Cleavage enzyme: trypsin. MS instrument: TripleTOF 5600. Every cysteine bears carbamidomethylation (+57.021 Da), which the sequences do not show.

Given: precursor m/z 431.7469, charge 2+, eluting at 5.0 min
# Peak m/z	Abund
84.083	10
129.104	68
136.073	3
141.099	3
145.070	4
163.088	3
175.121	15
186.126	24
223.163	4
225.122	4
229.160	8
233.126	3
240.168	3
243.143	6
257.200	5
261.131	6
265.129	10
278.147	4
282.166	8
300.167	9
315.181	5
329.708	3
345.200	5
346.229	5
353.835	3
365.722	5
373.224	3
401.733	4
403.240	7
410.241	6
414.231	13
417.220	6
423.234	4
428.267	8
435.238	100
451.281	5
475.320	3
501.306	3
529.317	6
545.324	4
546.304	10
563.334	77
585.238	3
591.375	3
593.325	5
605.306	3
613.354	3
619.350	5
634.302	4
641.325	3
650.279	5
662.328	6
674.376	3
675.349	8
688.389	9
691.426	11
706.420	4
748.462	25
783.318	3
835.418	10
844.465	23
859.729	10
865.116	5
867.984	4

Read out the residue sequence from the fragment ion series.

The precursor appears at m/z 431.7469 with charge 2+; its neutral mass is 861.479 Da.

y ions, from the C-terminus, starting at water plus a proton (19.018):
y1 175.121: +156.103 = R
y3 435.238: +260.117 = a gap that could be L/I + M(+15.99), or P + Y
y4 563.334: +128.096 = K
y5 691.426: +128.092 = K
y6 748.462: +57.036 = G
From the final y ion to the full peptide (MH+): 114.02 = a mass that would fit N, or G + G

b-ion series, N-terminus onward, starting at 1.007 (a proton):
b ion 300.167: +299.160 = a gap that could be L/I + W
b ion 428.267: +128.100 = K
b ion 688.389: +260.122 = a gap that could be L/I + M(+15.99), or P + Y
Gap from the last b ion to MH+ - H2O: 156.09 = R

Sequence with mass gaps: (114.02 Da)GKK(260.122 Da)R.

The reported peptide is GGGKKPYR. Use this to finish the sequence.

114.02 = GG (calculated 114.043)
260.122 = PY (calculated 260.116)
The peptide's calculated mass is 861.482 Da.

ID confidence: very likely
What each peak is: 136.07 immonium Y, 175.12 y1, 186.13 int GK, 257.20 int KK, 282.17 y4^2+, 300.17 b4, 403.24 y7^2+, 423.23 parent-17^2+, 428.27 b5, 435.24 y3, 545.32 y4-18, 546.30 y4-17, 563.33 y4, 688.39 b7, 691.43 y5, 748.46 y6